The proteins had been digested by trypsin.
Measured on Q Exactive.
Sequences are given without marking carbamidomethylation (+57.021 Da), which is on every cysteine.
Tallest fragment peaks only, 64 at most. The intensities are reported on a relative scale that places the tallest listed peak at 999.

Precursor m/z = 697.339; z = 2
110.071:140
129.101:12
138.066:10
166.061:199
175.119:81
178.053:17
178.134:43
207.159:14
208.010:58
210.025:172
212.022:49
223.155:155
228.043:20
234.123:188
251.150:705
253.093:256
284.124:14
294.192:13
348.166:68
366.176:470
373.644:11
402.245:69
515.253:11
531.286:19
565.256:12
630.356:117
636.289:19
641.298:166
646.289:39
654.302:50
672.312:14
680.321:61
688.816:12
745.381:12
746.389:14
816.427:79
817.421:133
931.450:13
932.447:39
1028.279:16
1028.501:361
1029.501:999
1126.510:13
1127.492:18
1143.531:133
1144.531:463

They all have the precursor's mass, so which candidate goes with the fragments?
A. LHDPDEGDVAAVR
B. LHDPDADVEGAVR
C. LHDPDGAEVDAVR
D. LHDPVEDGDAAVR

It's B: LHDPDADVEGAVR.

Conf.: firm, 99%
Ion assignments: 251.150 b2, 366.176 b3, 1028.501 y10, 253.093 int. HD, 223.155 a2, 110.071 imm. H, 1143.531 y11, 630.356 y6, 175.119 y1, 816.427 y8, 402.245 y4, 348.166 b3-H2O, 531.286 y5, 284.124 int. PDA, 931.450 y9, 745.381 y7